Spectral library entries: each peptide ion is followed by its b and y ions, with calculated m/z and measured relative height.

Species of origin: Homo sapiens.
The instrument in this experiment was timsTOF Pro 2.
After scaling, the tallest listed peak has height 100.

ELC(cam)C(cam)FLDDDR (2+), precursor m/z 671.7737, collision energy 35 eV
520.200/100%(y4) 563.195/23%(b4) 633.284/48%(y5) 780.352/28%(y6) 940.383/41%(y7) 1100.414/41%(y8)

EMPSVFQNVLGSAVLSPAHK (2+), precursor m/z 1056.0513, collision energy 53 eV
445.175/99%(b4) 452.262/100%(y4) 691.312/44%(b6) 751.446/29%(y7) 966.537/57%(y10) 1032.482/31%(b9) 1079.621/23%(y11) 1292.732/19%(y13)

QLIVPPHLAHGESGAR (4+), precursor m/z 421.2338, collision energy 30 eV
357.170/51%(y7^2+) 390.210/100%(y4) 449.230/61%(y9^2+) 517.760/18%(y10^2+) 519.252/36%(y5) 566.286/26%(y11^2+) 576.274/72%(y6) 614.813/41%(y12^2+) 713.333/63%(y7) 784.370/53%(y8)
897.454/54%(y9) 1034.513/29%(y10) 1131.565/17%(y11)

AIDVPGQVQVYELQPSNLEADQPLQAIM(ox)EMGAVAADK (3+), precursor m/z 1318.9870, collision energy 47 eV
300.155/58%(b3) 399.224/51%(b4) 404.214/51%(y4) 553.298/82%(b6) 574.320/80%(y6) 631.341/100%(y7) 762.381/68%(y8) 780.425/66%(b8) 902.434/63%(y17^2+) 908.484/46%(b9)
1007.552/7%(b10) 1170.615/64%(b11) 1412.742/36%(b13)

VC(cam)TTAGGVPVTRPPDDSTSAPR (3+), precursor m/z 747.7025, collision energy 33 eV
533.239/56%(b5) 647.282/71%(b7) 733.348/35%(y7) 746.350/21%(b8) 748.379/33%(y14^2+) 797.913/62%(y15^2+) 826.424/100%(y16^2+) 854.934/51%(y17^2+) 855.909/82%(b17^2+) 890.453/69%(y18^2+)
940.977/53%(y19^2+) 942.471/63%(b10) 991.501/50%(y20^2+) 1042.480/6%(y10)

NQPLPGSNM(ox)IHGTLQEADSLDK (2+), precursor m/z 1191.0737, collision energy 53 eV
462.256/73%(y4) 550.298/81%(b5) 607.320/96%(b6) 648.320/74%(y6) 808.395/100%(b8) 1068.514/75%(b10) 1176.574/21%(y11)